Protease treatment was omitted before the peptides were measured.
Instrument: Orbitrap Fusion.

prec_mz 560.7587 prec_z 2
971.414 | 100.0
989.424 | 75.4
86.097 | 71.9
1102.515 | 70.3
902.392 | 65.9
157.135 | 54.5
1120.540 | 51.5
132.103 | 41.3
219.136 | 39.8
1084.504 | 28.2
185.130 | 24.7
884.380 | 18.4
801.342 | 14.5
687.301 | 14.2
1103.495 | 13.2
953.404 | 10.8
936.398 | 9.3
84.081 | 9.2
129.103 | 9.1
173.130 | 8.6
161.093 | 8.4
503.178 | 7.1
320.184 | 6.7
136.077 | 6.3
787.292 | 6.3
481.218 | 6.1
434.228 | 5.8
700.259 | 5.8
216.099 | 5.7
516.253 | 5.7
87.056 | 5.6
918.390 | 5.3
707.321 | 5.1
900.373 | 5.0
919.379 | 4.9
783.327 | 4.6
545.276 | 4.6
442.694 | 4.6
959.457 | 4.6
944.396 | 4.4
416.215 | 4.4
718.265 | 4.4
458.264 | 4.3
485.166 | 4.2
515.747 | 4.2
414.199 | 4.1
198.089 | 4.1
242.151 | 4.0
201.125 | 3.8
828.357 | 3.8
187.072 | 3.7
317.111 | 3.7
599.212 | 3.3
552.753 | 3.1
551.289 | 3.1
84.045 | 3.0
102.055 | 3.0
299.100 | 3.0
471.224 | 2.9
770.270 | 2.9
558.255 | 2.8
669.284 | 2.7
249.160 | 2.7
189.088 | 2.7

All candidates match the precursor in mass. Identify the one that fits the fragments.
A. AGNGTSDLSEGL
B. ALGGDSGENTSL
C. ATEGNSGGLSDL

Choice B (ALGGDSGENTSL).

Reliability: secure, 99%
Ions assigned: b11-H2O (971.414) | b11 (989.424) | immonium L/I (86.097) | b10 (902.392) | a2 (157.135) | y1 (132.103) | y2 (219.136) | b2 (185.130) | b10-H2O (884.380) | b9 (801.342) | b8 (687.301) | y10 (936.398) | int. TS-CO (161.093) | y3 (320.184) | y4 (434.228) | int. NT (216.099) | immonium N (87.056) | y10-H2O (918.390) | y7 (707.321) | y10-NH3 (919.379) | b9-H2O (783.327) | y4-H2O (416.215) | b5 (414.199) | int. NT-H2O (198.089) | b3 (242.151) | y2-H2O (201.125) | int. GE (187.072) | int. GGDS (317.111) | immonium E-H2O (84.045) | immonium E (102.055) | b7 (558.255) | b8-H2O (669.284) | int. TS (189.088)